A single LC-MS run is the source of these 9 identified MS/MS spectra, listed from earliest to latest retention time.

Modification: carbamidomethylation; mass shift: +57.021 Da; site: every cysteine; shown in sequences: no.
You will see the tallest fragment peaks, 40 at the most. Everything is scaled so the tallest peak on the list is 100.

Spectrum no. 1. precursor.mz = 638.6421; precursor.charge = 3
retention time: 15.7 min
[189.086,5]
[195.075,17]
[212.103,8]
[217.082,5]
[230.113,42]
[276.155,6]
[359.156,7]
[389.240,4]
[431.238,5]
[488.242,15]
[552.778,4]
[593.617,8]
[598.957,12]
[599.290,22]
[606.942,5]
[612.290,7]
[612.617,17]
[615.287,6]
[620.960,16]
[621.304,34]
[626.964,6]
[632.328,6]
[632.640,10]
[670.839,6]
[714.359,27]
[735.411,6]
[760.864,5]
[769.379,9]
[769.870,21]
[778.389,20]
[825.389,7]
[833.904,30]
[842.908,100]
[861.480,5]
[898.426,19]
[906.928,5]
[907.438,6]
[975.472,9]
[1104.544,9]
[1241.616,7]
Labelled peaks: 212.103 b2-H2O; 230.113 b2; 276.155 y2; 359.156 b3; 389.240 y3; 431.238 y7^2+; 552.778 y9^2+; 615.287 y5-NH3; 621.304 y10^2+; 632.328 y5; 632.640 p-H2O^3+; 670.839 y11^2+; 714.359 y12^2+; 769.379 y13-H2O^2+; 769.870 y13-NH3^2+; 778.389 y13^2+; 833.904 y14-H2O^2+; 842.908 y14^2+; 861.480 y7; 898.426 y15-NH3^2+; 906.928 y15^2+; 1104.544 y9; 1241.616 y10
Leading candidate: TQEQSVHNETKNELEK
Certainty: near certain
Elemental formula: C78H128N24O32
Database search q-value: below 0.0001
Species: Cricetulus griseus

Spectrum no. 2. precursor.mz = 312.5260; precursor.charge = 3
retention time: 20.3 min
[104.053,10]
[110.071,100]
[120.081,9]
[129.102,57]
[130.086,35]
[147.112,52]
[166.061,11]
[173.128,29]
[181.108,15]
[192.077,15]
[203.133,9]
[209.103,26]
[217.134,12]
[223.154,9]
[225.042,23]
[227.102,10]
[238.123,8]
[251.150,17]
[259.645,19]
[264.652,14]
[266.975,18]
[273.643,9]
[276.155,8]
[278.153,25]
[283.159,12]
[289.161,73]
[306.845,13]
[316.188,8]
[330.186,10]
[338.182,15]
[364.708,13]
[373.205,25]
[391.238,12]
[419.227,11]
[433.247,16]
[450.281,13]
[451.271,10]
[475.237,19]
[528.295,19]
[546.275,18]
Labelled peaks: 110.071 imm H; 129.102 y1-H2O; 130.086 y1-NH3; 147.112 y1; 217.134 b4-NH3^2+; 276.155 y2; 373.205 y3; 433.247 b4-NH3; 450.281 b4
Leading candidate: KALHIPEK
Certainty: near certain
Elemental formula: C43H74N12O11
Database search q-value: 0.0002

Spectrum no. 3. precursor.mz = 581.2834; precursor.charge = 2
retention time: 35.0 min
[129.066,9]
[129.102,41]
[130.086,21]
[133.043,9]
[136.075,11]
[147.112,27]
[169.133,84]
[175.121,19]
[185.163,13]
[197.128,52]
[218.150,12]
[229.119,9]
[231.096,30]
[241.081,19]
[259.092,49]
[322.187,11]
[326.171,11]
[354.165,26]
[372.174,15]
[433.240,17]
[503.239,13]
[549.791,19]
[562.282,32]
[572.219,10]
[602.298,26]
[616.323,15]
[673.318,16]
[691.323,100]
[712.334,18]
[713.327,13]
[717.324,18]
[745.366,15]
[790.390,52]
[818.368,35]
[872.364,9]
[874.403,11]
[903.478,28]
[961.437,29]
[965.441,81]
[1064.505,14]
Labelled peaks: 129.102 y1-H2O; 130.086 y1-NH3; 147.112 y1; 218.150 y2; 229.119 internal VE; 231.096 a2; 241.081 b2-H2O; 259.092 b2; 354.165 b3-H2O; 372.174 b3; 433.240 y4; 562.282 y5; 673.318 y6-H2O; 691.323 y6; 790.390 y7; 903.478 y8
Leading candidate: EELVEESQAK
Certainty: near certain
Elemental formula: C48H80N12O21
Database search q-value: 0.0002
Species: Cricetulus griseus

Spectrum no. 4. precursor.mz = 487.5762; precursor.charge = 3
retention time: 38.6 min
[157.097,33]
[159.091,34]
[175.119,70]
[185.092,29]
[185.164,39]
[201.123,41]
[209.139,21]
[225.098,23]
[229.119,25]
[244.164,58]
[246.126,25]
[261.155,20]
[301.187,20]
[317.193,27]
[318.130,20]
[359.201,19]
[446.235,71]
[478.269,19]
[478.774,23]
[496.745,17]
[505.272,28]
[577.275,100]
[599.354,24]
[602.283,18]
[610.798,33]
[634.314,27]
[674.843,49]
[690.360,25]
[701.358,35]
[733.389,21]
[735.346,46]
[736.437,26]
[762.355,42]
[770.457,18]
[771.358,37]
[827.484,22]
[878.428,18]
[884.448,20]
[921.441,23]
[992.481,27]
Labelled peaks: 157.097 a2; 175.119 y1; 185.092 b2; 317.193 y3; 446.235 y4; 577.275 y5; 690.360 y6; 771.358 b8; 884.448 b9
Leading candidate: SPSNKDAALMEAAR
Certainty: very likely
Elemental formula: C59H101N19O22S
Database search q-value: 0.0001
Likely also present: IKDIAWTEDSKR [z=3] - 505.272 y4; 634.314 y5; 921.441 y7; 992.481 y8

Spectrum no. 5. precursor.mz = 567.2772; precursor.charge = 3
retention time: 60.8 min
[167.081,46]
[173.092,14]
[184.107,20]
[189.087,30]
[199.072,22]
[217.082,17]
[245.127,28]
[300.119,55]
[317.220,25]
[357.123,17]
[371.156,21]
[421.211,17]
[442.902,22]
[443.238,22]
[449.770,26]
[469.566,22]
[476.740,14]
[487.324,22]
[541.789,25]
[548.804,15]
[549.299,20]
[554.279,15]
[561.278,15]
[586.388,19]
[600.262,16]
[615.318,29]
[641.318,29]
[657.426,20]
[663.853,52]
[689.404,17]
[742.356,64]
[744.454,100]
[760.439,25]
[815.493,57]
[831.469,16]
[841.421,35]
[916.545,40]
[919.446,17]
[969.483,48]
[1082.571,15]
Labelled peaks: 357.123 b3-NH3; 421.211 y7^2+; 442.902 y11^3+; 443.238 y11^3+ M+1; 476.740 y8-NH3^2+; 541.789 y9^2+; 554.279 y4; 561.278 p-H2O^3+; 600.262 b5-H2O; 615.318 y10^2+; 641.318 y5; 663.853 y11^2+; 742.356 y6; 841.421 y7; 969.483 y8; 1082.571 y9
Leading candidate: QMNPFIQVTSHQNR
Certainty: near certain
Elemental formula: C72H114N24O22S
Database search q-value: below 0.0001
Species: Cricetulus griseus
Likely also present: DTTASAVAVGLK [z=2] - 217.082 b2; 317.220 y3; 487.324 y5; 586.388 y6; 657.426 y7; 815.493 y9; 916.545 y10

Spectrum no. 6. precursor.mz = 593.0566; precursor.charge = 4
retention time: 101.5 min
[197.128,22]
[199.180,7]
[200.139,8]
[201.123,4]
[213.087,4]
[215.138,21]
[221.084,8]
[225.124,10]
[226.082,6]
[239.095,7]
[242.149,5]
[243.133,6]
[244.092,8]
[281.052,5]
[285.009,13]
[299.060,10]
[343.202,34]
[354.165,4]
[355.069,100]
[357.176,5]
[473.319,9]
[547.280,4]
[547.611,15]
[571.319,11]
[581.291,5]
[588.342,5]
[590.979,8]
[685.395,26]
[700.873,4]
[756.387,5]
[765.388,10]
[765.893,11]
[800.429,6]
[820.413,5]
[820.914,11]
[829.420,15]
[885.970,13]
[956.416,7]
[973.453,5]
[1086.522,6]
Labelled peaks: 200.139 y3-NH3^2+; 213.087 internal DP; 215.138 a2; 225.124 b2-H2O; 226.082 internal EN-H2O; 242.149 internal IQ; 243.133 b2; 244.092 internal EN; 343.202 y6^2+; 354.165 b3-H2O; 357.176 internal LEN; 473.319 y4; 571.319 y5-NH3; 581.291 b5-H2O; 588.342 y5; 590.979 y15^3+; 685.395 y6; 700.873 y12^2+; 756.387 y13-H2O^2+; 765.388 y13^2+; 765.893 y13^2+ M+1; 800.429 y7; 820.413 y14-H2O^2+; 820.914 y14-NH3^2+; 829.420 y14^2+; 885.970 y15^2+
Leading candidate: ELENIIQETEKELDPDGLRK
Certainty: very likely
Elemental formula: C101H169N27O38
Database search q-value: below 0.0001
Species: Cricetulus griseus

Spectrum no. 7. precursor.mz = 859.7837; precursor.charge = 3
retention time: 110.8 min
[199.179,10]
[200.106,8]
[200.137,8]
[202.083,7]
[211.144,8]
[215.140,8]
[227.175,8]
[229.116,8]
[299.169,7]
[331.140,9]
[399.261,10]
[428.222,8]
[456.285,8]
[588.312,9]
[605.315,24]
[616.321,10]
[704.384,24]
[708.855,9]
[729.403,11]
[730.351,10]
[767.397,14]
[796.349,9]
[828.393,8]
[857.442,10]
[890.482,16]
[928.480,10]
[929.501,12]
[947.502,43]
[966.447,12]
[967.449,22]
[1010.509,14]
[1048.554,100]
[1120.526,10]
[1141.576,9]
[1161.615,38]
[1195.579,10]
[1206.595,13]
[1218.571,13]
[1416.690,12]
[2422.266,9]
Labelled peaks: 199.179 internal LL-CO; 202.083 internal SN; 215.140 internal IT; 227.175 internal LL; 399.261 internal VVSI; 605.315 y5; 616.321 b6; 704.384 y6; 729.403 b7; 857.442 b8; 890.482 y8; 928.480 b9; 929.501 y9-H2O; 947.502 y9; 1048.554 y10; 1161.615 y11; 1416.690 b14
Leading candidate: VVCSGLLQASSSNLITGSVVSIEEK
Certainty: very likely
Elemental formula: C109H189N29O40S
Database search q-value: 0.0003
Species: Cricetulus griseus

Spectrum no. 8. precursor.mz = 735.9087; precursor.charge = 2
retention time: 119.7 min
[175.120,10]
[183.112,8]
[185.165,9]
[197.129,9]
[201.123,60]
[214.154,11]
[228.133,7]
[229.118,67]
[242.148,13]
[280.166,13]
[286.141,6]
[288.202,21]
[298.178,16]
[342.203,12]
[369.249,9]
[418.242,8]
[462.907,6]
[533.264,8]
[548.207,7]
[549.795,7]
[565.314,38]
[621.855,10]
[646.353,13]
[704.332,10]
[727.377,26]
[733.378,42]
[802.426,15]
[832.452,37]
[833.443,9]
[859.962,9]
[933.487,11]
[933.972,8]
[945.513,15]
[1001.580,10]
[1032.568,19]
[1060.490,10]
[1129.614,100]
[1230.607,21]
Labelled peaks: 175.120 y1; 201.123 a2; 229.118 b2; 280.166 internal LPS-H2O; 298.178 internal LPS; 342.203 b3; 418.242 y4; 533.264 y5; 565.314 y11^2+; 621.855 y12^2+; 646.353 y6; 733.378 y7; 832.452 y8; 1032.568 y10; 1129.614 y11
Leading candidate: DILPSLVSLDVSGR
Certainty: near certain
Elemental formula: C64H111N17O22
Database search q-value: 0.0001
Species: Cricetulus griseus

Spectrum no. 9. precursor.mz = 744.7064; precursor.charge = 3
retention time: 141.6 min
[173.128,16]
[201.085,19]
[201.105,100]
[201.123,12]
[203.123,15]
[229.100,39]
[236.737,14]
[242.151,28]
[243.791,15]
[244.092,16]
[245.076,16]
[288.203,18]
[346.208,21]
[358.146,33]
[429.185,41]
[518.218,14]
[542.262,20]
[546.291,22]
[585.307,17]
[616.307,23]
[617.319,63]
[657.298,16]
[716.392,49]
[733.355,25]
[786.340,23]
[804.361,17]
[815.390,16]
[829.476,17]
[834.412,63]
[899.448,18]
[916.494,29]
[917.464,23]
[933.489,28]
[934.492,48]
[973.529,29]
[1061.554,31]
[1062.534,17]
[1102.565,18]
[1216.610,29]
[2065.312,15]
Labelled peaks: 203.123 a2; 288.203 y2; 546.291 y4; 617.319 y5; 716.392 y6; 786.340 b7-H2O; 804.361 b7; 829.476 y7; 899.448 b8-H2O; 916.494 y8; 917.464 b8; 973.529 y9; 1102.565 y10; 1216.610 y11
Leading candidate: VMEMLEALVNEGSLVAEELR
Certainty: near certain
Elemental formula: C95H162N24O33S2
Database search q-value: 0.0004
Species: Cricetulus griseus

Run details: The sample comes from Cricetulus griseus. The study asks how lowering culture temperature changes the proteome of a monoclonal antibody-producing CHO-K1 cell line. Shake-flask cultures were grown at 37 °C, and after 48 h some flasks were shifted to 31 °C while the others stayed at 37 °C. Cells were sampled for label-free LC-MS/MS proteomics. enzyme=trypsin. Spectra were acquired by HCD fragmentation; the instrument was Orbitrap Eclipse.